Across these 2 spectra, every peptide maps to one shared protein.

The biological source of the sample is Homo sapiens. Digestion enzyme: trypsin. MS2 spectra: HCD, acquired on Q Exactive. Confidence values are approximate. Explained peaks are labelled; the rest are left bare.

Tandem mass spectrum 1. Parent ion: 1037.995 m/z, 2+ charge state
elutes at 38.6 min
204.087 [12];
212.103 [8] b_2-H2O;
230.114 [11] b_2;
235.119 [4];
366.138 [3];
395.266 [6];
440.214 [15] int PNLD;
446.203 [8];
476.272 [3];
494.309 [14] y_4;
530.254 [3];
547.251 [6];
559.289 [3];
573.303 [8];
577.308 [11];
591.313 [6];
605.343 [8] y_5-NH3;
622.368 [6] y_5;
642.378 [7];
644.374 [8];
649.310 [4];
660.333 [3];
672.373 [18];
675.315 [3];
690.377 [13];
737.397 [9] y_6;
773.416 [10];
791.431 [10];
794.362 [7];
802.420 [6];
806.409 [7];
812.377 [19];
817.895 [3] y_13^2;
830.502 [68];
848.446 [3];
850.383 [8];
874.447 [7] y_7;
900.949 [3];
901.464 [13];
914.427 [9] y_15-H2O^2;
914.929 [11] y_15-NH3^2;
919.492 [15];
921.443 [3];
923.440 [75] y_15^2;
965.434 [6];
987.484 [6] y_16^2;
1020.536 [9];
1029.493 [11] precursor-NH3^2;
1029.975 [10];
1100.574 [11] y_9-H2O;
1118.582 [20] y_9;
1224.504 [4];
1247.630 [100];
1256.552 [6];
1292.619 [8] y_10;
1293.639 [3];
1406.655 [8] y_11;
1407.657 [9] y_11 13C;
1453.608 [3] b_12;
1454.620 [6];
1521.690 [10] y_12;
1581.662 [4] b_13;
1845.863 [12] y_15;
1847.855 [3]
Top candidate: TQPNLDNC(+71.04)PFHDQPHLK
Assignment confidence: 90%
Other candidates: none close

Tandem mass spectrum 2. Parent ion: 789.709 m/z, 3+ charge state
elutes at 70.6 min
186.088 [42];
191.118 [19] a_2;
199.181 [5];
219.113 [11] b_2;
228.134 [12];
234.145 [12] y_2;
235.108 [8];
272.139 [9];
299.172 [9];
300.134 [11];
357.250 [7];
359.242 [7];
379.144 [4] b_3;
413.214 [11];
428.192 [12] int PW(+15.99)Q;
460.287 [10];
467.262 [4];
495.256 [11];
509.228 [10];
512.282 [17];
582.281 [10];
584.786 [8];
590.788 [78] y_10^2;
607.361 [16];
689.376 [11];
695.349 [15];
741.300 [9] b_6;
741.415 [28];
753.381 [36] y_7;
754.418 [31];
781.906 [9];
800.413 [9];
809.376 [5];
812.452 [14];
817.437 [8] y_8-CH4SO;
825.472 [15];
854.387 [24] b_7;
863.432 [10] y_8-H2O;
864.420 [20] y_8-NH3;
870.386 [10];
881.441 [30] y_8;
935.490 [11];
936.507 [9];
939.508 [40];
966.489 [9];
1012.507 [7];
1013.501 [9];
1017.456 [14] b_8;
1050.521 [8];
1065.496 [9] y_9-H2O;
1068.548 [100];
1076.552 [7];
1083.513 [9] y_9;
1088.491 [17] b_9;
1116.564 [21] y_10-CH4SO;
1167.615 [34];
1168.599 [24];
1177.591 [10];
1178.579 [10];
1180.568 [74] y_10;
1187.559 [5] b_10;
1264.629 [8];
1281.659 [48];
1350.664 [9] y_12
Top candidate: AFC(+57.02)SFQIYAVPW(+15.99)QGTM(+15.99)TLSK
Assignment confidence: 90%
Other candidates: none close

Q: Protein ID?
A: Cystatin-C (CST3, P01034).

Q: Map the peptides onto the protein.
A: TQPNLDNCPFHDQPHLK (102-118), AFCSFQIYAVPWQGTMTLSK (121-140).

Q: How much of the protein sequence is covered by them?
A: 25% of the sequence (37 out of 146 residues).